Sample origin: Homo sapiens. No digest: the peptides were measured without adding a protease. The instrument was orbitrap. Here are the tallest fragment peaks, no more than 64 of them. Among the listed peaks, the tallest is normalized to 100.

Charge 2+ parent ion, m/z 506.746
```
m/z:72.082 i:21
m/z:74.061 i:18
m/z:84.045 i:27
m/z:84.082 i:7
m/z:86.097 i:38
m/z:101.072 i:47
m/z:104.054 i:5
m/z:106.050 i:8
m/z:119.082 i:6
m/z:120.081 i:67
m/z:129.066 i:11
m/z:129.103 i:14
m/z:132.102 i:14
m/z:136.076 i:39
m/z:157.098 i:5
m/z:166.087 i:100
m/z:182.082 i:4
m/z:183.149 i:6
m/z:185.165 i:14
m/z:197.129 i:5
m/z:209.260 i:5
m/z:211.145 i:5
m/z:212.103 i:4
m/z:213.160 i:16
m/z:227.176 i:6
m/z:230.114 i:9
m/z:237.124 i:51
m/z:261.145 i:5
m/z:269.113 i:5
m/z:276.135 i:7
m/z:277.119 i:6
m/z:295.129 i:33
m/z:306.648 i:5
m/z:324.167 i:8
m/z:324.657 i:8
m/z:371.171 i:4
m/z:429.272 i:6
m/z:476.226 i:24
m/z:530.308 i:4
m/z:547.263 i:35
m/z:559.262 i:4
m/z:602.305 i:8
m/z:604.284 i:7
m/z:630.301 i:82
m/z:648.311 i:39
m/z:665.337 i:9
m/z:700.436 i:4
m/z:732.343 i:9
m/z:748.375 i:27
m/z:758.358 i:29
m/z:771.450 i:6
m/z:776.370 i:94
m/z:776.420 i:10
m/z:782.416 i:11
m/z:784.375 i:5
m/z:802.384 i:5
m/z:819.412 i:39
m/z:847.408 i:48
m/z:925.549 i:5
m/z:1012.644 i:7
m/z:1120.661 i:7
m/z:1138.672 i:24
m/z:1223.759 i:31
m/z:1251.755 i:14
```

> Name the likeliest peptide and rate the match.
GRFDATQAF, very strong

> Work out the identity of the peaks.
{"y1": 166.087, "b7": 776.370, "b6-H2O": 630.301, "imm F": 120.081, "y2": 237.124, "b8": 847.408, "imm Q": 101.072, "a8": 819.412, "b6": 648.311, "b5": 547.263, "b7-H2O": 758.358, "a7": 748.375, "imm Q-NH3": 84.045, "b4": 476.226, "imm T": 74.061, "int TQ": 230.114, "b6^2": 324.657, "int TQ-H2O": 212.103}